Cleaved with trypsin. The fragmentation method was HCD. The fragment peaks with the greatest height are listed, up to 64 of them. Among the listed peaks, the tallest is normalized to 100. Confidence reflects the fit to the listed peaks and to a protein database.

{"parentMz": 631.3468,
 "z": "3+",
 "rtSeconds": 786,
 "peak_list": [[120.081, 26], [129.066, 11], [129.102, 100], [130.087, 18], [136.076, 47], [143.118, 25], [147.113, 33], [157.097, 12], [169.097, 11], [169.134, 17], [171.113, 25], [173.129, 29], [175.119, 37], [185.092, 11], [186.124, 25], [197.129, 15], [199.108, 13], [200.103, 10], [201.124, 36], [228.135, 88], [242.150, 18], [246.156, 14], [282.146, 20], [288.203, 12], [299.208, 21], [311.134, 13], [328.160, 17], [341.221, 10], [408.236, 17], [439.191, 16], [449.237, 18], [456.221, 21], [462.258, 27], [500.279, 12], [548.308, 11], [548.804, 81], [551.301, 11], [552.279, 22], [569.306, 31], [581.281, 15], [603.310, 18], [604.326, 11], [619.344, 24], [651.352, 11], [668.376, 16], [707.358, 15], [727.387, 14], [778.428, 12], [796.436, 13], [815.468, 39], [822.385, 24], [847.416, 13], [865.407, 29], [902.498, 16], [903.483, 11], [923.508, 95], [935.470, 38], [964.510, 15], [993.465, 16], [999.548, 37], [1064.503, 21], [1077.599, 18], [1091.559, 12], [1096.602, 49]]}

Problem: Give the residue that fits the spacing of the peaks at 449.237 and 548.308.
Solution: It works out to 99.071, which fits valine (V) (residue mass 99.068).

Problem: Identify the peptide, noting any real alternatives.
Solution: QAQQIVQPPSPVAVSQSK - 99%

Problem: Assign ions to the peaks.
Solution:
| m/z | ion |
|---|---|
| 129.102 | y1-H2O |
| 130.087 | y1-NH3 |
| 147.113 | y1 |
| 200.103 | b2 |
| 282.146 | int PPS |
| 311.134 | b3-NH3 |
| 328.160 | b3 |
| 341.221 | int QIV |
| 408.236 | y8++ |
| 439.191 | b4-NH3 |
| 449.237 | y4 |
| 456.221 | b4 |
| 500.279 | y10++ |
| 548.308 | y5 |
| 548.804 | y11++ |
| 552.279 | b5-NH3 |
| 569.306 | b5 |
| 604.326 | y12-NH3++ |
| 619.344 | y6 |
| 651.352 | b6-NH3 |
| 668.376 | b6 |
| 778.428 | b7-H2O |
| 796.436 | b7 |
| 815.468 | y8 |
| 902.498 | y9 |
| 999.548 | y10 |
| 1096.602 | y11 |

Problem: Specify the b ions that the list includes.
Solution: b2, b3, b4, b5, b6 and b7.